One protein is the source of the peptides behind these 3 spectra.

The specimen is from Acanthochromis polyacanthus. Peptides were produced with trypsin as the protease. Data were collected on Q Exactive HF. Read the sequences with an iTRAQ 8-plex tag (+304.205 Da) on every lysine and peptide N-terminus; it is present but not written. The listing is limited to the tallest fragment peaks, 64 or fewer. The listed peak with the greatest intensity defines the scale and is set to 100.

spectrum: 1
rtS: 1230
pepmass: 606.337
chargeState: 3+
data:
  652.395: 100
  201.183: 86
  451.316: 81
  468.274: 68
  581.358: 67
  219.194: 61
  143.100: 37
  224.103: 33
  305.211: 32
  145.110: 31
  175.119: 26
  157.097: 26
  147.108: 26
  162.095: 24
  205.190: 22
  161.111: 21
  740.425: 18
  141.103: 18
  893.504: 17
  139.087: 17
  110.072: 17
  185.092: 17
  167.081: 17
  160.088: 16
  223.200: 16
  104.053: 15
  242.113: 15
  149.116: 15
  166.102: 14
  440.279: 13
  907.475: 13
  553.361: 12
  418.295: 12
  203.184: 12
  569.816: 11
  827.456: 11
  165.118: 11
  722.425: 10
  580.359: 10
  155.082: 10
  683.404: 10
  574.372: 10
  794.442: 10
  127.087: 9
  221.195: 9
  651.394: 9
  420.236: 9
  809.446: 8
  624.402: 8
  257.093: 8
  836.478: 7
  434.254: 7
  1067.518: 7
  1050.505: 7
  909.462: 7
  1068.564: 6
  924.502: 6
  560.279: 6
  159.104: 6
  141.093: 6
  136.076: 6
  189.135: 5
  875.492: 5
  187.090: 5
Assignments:
| m/z | ion |
|---|---|
| 451.316 | y1 +K |
| 683.404 | y3 +TM |
| 740.425 | y4 +G |
| 827.456 | y5 +S |
| 924.502 | y6 +P |
| 1068.564 | y8 +SG |
| 468.274 | b1 +Y |
| 581.358 | b2 +L |
| 652.395 | b3 +A |
| 836.478 | b5 +PS |
| 893.504 | b6 +G |
| 809.446 | y5-H2O |
| 907.475 | y6-NH3 |
| 875.492 | b6-H2O |
| 440.279 | a1 |
| 553.361 | a2 |
| 624.402 | a3 |
| 224.103 | internal PSG-H2O |
| 242.113 | internal PSG |
| 104.053 | immonium M |
| 136.076 | immonium Y |
| 305.211 | whole tag |
Candidates:
#1 YLAPSGPSGTMK	0.99

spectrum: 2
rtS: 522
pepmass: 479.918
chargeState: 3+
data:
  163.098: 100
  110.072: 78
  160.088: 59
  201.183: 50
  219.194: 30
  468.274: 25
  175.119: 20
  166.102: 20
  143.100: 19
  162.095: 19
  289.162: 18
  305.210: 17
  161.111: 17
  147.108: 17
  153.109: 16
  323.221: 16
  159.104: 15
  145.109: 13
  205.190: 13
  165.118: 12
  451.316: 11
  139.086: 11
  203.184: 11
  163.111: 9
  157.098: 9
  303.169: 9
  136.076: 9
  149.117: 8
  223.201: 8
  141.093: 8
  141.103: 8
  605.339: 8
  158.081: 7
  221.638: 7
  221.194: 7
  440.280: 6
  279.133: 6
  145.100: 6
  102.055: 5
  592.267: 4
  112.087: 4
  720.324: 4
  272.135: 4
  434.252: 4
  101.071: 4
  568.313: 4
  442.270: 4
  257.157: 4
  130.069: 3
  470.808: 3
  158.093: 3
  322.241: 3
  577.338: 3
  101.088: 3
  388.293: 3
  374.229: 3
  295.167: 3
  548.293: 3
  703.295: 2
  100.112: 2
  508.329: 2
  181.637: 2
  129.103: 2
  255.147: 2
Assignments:
| m/z | ion |
|---|---|
| 175.119 | y1 +R |
| 289.162 | y2 +N |
| 592.267 | y5 +TSD |
| 720.324 | y6 +Q |
| 468.274 | b1 +Y |
| 605.339 | b2 +H |
| 303.169 | b2 2+ |
| 158.093 | y1-NH3 |
| 272.135 | y2-NH3 |
| 703.295 | y6-NH3 |
| 440.280 | a1 |
| 577.338 | a2 |
| 101.071 | immonium Q |
| 110.072 | immonium H |
| 112.087 | immonium R-NH3 |
| 136.076 | immonium Y |
| 305.210 | whole tag |
Candidates:
#1 YHLQTSDNR	0.99

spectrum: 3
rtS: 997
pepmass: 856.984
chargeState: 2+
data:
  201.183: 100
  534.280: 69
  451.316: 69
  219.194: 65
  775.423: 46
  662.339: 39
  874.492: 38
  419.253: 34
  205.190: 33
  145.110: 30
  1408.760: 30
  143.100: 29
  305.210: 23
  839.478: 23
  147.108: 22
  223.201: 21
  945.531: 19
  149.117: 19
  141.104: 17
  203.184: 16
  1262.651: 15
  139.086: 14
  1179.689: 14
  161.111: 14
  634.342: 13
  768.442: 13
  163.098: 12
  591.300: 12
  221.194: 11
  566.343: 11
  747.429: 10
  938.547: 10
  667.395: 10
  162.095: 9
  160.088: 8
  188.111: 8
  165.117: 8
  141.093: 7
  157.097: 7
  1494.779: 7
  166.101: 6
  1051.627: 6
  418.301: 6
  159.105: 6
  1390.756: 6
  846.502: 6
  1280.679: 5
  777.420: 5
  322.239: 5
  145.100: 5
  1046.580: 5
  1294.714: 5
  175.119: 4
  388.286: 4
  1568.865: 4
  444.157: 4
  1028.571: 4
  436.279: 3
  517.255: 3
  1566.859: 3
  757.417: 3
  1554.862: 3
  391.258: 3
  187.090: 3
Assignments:
| m/z | ion |
|---|---|
| 451.316 | y1 +K |
| 566.343 | y2 +D |
| 667.395 | y3 +T |
| 768.442 | y4 +T |
| 839.478 | y5 +A |
| 938.547 | y6 +V |
| 1051.627 | y7 +L |
| 1179.689 | y9 +GA |
| 1294.714 | y10 +D |
| 419.253 | b1 +N |
| 534.280 | b2 +D |
| 591.300 | b3 +G |
| 662.339 | b4 +A |
| 775.423 | b5 +L |
| 874.492 | b6 +V |
| 945.531 | b7 +A |
| 1046.580 | b8 +T |
| 1262.651 | b10 +TD |
| 517.255 | b2-NH3 |
| 757.417 | b5-H2O |
| 1028.571 | b8-H2O |
| 391.258 | a1 |
| 634.342 | a4 |
| 747.429 | a5 |
| 846.502 | a6 |
| 305.210 | whole tag |
Candidates:
#1 NDGALVATTDK	0.99

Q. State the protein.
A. Fascin (A0A3Q1G616).

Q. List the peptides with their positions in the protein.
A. YHLQTSDNR (189-197), NDGALVATTDK (201-211), YLAPSGPSGTMK (233-244).

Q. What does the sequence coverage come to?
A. Coverage = 32/498 residues = 6%.